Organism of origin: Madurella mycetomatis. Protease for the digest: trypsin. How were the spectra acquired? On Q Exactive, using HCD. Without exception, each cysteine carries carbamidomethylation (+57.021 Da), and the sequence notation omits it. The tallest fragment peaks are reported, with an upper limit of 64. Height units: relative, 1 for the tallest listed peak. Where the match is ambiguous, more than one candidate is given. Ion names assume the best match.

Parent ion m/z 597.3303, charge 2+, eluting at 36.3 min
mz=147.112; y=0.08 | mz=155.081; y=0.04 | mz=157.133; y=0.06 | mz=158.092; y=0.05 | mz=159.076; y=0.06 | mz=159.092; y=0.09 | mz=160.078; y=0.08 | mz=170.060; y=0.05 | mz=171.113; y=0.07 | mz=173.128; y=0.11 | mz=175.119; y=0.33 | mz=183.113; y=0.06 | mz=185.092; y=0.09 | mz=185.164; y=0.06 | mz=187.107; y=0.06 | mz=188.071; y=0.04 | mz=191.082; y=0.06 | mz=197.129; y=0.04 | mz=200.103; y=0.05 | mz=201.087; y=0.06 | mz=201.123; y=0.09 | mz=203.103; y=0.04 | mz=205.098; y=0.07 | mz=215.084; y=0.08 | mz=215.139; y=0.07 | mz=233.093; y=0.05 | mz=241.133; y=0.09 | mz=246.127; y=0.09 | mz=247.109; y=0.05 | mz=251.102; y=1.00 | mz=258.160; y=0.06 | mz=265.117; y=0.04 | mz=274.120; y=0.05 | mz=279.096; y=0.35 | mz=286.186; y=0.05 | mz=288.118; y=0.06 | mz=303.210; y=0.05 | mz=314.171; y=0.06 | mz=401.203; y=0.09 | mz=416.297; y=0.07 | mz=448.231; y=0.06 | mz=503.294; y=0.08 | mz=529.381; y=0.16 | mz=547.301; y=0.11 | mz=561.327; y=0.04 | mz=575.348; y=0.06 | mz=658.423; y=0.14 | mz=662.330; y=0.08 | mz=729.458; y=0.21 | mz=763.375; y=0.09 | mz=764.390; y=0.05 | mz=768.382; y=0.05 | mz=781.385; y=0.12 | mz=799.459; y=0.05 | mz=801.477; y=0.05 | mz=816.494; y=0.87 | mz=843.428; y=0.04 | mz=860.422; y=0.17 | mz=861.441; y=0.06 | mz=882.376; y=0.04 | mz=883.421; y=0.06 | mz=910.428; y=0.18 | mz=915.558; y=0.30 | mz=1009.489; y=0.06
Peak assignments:
* 175.12 = y1
* 303.21 = y2
* 416.30 = y3
* 529.38 = y4
* 658.42 = y5
* 729.46 = y6
* 816.49 = y7
* 915.56 = y8
* 279.10 = b2
* 158.09 = y1-NH3
* 286.19 = y2-NH3
* 799.46 = y7-NH3
* 251.10 = a2
* 159.08 = internal SA
* 187.11 = internal VS
* 201.09 = internal AE
* 288.12 = internal SAE
* 314.17 = internal AEL
* 401.20 = internal SAEL
Peptide: DYVSAELLKR [0.99]
Modified residues: none
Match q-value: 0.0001
From protein: Clustered mitochondria protein homolog (CLU1, A0A175VY37)
Protein positions: 604-613
Stretches of unproven order: D1-Y2